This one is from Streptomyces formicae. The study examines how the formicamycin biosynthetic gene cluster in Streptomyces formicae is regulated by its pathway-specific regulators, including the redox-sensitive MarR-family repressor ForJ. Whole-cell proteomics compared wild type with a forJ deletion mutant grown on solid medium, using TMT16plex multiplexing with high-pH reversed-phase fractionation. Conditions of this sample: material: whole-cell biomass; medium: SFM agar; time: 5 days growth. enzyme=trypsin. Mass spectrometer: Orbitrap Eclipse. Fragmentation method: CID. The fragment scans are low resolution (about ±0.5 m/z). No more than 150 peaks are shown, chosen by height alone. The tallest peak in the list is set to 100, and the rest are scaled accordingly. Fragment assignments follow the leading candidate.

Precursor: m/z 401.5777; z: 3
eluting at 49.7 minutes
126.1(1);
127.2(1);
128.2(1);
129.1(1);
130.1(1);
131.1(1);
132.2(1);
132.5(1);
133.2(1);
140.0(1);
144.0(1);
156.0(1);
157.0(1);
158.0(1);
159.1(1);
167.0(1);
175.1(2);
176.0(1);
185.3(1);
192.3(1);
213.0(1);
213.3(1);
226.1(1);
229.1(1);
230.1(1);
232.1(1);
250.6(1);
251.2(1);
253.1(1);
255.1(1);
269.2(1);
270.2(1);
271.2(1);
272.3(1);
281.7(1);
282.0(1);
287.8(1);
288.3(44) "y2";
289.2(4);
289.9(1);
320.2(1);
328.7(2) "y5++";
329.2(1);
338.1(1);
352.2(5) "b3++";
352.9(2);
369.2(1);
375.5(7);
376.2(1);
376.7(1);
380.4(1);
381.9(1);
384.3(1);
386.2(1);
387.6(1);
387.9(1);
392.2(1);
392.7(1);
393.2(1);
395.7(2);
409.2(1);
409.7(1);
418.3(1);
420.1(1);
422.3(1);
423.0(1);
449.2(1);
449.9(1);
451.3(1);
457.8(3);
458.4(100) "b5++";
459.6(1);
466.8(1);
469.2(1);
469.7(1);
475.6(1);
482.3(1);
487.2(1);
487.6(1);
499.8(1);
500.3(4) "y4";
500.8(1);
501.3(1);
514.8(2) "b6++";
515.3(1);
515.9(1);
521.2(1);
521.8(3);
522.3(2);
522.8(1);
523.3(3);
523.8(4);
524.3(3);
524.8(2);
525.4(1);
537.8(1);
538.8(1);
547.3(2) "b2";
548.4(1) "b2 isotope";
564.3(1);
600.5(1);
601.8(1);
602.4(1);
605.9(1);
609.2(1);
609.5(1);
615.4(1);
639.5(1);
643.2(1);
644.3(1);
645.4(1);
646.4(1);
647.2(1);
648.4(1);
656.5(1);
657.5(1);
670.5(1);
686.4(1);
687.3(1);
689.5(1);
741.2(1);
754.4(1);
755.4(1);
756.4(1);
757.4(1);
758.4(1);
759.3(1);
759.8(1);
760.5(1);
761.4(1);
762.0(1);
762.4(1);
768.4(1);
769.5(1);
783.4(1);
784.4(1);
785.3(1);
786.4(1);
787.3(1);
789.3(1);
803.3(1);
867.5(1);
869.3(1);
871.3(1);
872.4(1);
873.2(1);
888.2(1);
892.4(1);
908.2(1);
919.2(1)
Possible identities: {"(+304.21)-LERPDLR": "confident"}
Modifications: a TMTpro tag on the N-terminus
Error: +0.8 ppm
Explained intensity: 67%
Backbone bonds with an ion: 4 of 6
Precursor neutral mass: 1201.711 Da